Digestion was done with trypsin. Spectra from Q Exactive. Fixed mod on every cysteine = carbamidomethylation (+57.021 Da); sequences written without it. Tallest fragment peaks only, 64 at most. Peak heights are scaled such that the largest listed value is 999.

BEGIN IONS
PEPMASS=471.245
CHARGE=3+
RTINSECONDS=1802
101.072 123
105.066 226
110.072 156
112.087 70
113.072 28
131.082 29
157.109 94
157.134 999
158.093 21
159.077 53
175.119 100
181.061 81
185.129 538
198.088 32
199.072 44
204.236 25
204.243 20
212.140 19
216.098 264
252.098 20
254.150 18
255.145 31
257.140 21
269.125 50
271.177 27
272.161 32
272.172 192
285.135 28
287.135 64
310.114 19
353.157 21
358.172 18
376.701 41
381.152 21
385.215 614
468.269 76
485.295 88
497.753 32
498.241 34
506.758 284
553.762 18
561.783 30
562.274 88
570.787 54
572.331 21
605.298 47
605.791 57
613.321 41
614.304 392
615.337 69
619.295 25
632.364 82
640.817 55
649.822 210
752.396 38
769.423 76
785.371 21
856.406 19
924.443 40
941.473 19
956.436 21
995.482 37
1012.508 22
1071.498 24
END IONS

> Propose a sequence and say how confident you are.
LASQAGDHFGRPR
Reliability: 99%

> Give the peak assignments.
imm. Q = 101.072, imm. H = 110.072, imm. R-NH3 = 112.087, int(AS-CO) = 131.082, y1-H2O = 157.109, a2 = 157.134, y1-NH3 = 158.093, int(AS) = 159.077, y1 = 175.119, b2 = 185.129, int(SQ-H2O) = 198.088, int(SQ) = 216.098, b3-H2O = 254.150, y2-NH3 = 255.145, int(HF-CO) = 257.140, int(ASQ-H2O) = 269.125, b3 = 272.161, y2 = 272.172, int(HF) = 285.135, int(ASQ) = 287.135, int(GDH) = 310.114, int(ASQA) = 358.172, y6-NH3++ = 376.701, int(AGDH) = 381.152, y6++ = 385.215, y4-NH3 = 468.269, y4 = 485.295, y9-H2O++ = 497.753, y9-NH3++ = 498.241, y9++ = 506.758, b11-NH3++ = 562.274, b11++ = 570.787, y11-H2O++ = 605.298, y11-NH3++ = 605.791, y11++ = 614.304, y5-NH3 = 615.337, y5 = 632.364, y12-H2O++ = 640.817, y12++ = 649.822, y6-NH3 = 752.396, y6 = 769.423, y8-NH3 = 924.443, y8 = 941.473, y9-NH3 = 995.482, y9 = 1012.508